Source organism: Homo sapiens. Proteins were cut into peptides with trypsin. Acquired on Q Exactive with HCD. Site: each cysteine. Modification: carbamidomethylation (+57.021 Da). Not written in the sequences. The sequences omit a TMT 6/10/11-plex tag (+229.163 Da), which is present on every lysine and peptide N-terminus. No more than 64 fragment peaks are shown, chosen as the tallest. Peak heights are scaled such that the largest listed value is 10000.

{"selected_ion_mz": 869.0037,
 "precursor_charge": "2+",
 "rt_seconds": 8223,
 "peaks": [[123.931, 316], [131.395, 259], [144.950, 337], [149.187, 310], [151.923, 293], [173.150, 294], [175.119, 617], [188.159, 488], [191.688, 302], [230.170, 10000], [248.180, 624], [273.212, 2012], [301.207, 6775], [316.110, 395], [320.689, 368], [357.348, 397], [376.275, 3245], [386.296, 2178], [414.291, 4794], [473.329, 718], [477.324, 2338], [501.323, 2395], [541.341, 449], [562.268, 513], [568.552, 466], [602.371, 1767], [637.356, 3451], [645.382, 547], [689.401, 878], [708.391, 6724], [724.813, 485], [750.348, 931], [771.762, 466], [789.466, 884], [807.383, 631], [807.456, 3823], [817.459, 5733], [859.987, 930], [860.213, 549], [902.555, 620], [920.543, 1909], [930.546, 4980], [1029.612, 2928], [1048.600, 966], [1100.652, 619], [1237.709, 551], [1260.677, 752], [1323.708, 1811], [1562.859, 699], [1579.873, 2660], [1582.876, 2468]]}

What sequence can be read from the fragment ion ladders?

The neutral mass calculated from the precursor m/z 869.0037 and charge 2+ is 1735.993 Da.

y ions read from the C-terminal end; the starting point is water plus a proton (19.018):
y1 376.275: +357.257 = K(+229.16)
y2 477.324: +101.049 = T
y3 637.356: +160.032 = C(+57.02)
y4 708.391: +71.035 = A
y5 807.456: +99.065 = V
y6 920.543: +113.087 = L/I
y7 1048.600: +128.057 = Q
y 1323.708: +275.108 = a gap that may be F + Q, or M(+15.99) + Q (this step gives no order)
Between the last y ion and the whole peptide (MH+): 413.29 = a gap that may be A + L/I, after taking off the terminal +229.16 (this step gives no order)

b ions read from the N-terminal end; the starting point is a proton (1.007):
b1 301.207: +300.200 = A with the terminal +229.16
b2 414.291: +113.084 = L/I
b3 501.323: +87.032 = S
b4 602.371: +101.048 = T
b5 689.401: +87.030 = S
b6 817.459: +128.058 = Q
b7 930.546: +113.087 = L/I
b8 1029.612: +99.066 = V
b9 1100.652: +71.040 = A
b10 1260.677: +160.025 = C(+57.02)
Delta mass, final b ion to full peptide (MH+ minus water): 458.31 = a gap that may be K(+229.16) + T (this step gives no order)

The match is ALSTSQLVACTK (calculated mass 1735.991 Da). These steps cannot tell L from I.

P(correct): 99%
Peak assignments:
- 230.170: cleaved tag
- 273.212: a1
- 301.207: b1
- 376.275: y1
- 386.296: a2
- 414.291: b2
- 473.329: a3
- 477.324: y2
- 501.323: b3
- 602.371: b4
- 637.356: y3
- 689.401: b5
- 708.391: y4
- 789.466: a6
- 807.456: y5
- 817.459: b6
- 902.555: a7
- 920.543: y6
- 930.546: b7
- 1029.612: b8
- 1048.600: y7
- 1100.652: b9
- 1260.677: b10
- 1323.708: y10